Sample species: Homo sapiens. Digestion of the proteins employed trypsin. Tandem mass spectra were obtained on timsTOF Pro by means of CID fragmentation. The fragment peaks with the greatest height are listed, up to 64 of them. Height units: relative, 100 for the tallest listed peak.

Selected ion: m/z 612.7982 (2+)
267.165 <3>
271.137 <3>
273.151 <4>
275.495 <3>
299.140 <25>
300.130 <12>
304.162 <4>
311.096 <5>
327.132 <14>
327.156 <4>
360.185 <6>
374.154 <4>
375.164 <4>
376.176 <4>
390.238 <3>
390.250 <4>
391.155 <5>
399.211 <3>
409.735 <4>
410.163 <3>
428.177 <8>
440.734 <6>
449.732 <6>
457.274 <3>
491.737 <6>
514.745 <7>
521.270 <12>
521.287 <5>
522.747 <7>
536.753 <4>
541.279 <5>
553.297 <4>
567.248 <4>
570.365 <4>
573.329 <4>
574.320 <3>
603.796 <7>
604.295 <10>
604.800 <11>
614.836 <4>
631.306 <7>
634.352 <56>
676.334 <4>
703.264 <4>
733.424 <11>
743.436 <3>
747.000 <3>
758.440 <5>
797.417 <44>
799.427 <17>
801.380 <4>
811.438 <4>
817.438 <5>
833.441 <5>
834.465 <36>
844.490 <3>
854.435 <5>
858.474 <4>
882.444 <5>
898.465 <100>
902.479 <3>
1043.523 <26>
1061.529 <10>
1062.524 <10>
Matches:
1. YYTYLIM[+15.9949]NK, probability 99%
Calculated monoisotopic mass: 1223.5896 Da
Error: -6.4 ppm
Matched intensity: 67%
Bonds covered: 5 of 8
Protein's organism: Homo sapiens
Measured neutral mass: 1223.582 Da
Assignments:
  898.465 y7
  634.352 y5
  797.417 y6
  834.465 y7-64
  1043.523 y8-18
  299.140 a2
  327.132 b2
  521.270 y4
  604.800 precursor-17^2+ iso1
  1062.524 y8 iso1
  604.295 precursor-17^2+
  1061.529 y8
  428.177 b3
  603.796 precursor-18^2+
  522.747 y8-17^2+
  440.734 y7-18^2+
  449.732 y7^2+
  391.155 y3-17
  375.164 internal-IM[+15.9949]N
  410.163 b3-18
  399.211 y6^2+
  457.274 y4-64
  390.238 internal-YLI